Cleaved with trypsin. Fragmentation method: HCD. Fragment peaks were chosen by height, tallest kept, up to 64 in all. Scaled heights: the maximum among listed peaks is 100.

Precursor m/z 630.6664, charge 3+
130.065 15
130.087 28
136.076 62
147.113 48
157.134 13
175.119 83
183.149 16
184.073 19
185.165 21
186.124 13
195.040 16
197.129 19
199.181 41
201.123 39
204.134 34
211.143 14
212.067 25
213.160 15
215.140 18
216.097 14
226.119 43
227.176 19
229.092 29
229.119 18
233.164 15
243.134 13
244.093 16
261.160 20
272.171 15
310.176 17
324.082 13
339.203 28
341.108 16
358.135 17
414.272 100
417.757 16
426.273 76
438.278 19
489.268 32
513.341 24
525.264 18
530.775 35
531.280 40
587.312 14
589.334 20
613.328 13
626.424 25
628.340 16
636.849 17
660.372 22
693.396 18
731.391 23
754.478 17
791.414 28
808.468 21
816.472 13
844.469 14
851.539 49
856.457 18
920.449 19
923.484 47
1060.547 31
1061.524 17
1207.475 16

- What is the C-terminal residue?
  K = lysine.

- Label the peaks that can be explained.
  136.076 = Imm-Y; 147.113 = y1; 923.484 = y8; 531.280 = y9++ 13C; 530.775 = y9++; 489.268 = internal-EFIV; 1060.547 = y9; 229.092 = b2; 130.087 = y1-NH3; 212.067 = b2-NH3; 808.468 = y7; 693.396 = y12++; 525.264 = y4; 358.135 = b3; 636.849 = y11++; 310.176 = y2; 628.340 = y11-NH3++; 341.108 = b3-NH3; 587.312 = y10++

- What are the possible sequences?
  NNEFIVIHN[Deamidated]GIITNYK
Reliability: 0.98

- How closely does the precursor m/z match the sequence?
  The m/z calculates to 630.6634, so the error is +4.8 ppm.